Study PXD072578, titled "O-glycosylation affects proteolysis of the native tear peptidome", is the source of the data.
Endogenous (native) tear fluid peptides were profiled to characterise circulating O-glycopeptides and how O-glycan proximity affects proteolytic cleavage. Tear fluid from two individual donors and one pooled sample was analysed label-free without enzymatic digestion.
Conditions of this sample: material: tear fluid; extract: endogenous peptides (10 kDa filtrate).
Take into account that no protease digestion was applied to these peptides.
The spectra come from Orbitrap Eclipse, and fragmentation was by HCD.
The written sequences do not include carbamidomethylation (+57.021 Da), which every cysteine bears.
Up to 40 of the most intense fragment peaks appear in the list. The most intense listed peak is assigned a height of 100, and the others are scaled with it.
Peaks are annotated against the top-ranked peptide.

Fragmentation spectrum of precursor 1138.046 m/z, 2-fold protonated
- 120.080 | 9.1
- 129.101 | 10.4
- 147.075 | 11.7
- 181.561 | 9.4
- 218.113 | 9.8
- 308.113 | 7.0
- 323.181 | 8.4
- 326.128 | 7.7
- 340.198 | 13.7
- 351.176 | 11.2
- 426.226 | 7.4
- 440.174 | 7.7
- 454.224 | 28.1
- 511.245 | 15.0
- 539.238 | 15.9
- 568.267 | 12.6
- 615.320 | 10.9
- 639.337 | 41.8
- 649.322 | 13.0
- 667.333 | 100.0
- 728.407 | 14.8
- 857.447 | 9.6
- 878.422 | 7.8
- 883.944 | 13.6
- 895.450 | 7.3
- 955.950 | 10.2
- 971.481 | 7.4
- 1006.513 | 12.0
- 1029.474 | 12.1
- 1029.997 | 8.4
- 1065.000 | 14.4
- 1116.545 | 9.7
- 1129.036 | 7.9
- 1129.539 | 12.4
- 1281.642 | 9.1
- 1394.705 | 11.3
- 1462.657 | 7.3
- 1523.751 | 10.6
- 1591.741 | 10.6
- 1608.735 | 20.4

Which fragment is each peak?
147.075  y1
218.113  y2
1608.735  y15
454.224  b4
511.245  b5
568.267  b6
667.333  b7
878.422  b10
1006.513  b11
1281.642  b13
1394.705  b14
1523.751  b15
955.950  b19^2+
1029.474  b20^2+
1065.000  b21^2+
1591.741  y15-NH3
649.322  b7-H2O
1116.545  b12-H2O
426.226  a4
639.337  a7
1129.036  p-H2O^2+
1129.539  p-NH3^2+
326.128  int GMH
340.198  int PGGK
351.176  int HGGV
615.320  int PGGKQF
120.080  imm. F

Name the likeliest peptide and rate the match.
KGMHGGVPGGKQFIENGSEFAQ (confidence 99%)

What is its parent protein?
Extracellular glycoprotein lacritin (LACRT, Q9GZZ8), residues 104 to 125.

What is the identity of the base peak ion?
mz=667.333; ion=b7; description=the first 7 residues (KGMHGGV), charge 1+

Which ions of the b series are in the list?
b4, b5, b6, b7, b10, b11, b13, b14, b15, b19, b20 and b21.